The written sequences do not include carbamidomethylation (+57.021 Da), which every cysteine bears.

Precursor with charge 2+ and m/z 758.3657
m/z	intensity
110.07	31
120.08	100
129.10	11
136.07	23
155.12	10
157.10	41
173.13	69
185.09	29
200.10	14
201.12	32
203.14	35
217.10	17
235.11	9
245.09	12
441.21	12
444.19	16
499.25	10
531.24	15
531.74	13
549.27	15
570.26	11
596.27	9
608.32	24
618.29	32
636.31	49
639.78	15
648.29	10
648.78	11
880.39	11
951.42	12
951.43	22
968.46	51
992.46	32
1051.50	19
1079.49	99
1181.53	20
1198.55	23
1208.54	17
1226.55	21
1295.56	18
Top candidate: SPSNLHPM[Oxidation]AQFSIA
Probability: 75%
Next best: SPSNLHP[Oxidation]MAQFSIA - 25%
Too few site-determining ions to place the modification firmly.
Protein match: Citrate synthase (DASC09_048470, A0AAV5QSZ0); Protein positions: 162-175; Neutral mass: 1514.717 Da
Peak assignments for the first candidate:
H immonium: 110.07
F immonium: 120.08
a2: 157.10
int SI-CO: 173.13
b2: 185.09
int AQ: 200.10
int SI: 201.12
y2: 203.14
int FS-H2O: 217.10
int FS: 235.11
int PM[Oxidation]: 245.09
int PM[Oxidation]AQ: 444.19
b5: 499.25
b10-H2O 2+: 531.24
b10-NH3 2+: 531.74
int PSNLH: 549.27
a6: 608.32
b6-H2O: 618.29
b6: 636.31
b12-H2O 2+: 648.29
b12-NH3 2+: 648.78
b8: 880.39
b9: 951.43
a10: 1051.50
b10: 1079.49
a11: 1198.55
b11-H2O: 1208.54
b11: 1226.55

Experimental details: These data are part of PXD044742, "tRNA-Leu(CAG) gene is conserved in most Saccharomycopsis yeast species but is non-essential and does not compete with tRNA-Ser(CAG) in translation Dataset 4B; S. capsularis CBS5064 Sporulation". The sample was taken from Saccharomycopsis capsularis. Recorded for this sample: strain: CBS 5064; material: cells; treatment: sporulation conditions; medium: YM agar; time: 24 days at 25 °C. The digesting enzyme was trypsin. Data acquired on Q Exactive. The peak lists were processed by MaxQuant, which moves fragments of known charge to their 1+ m/z.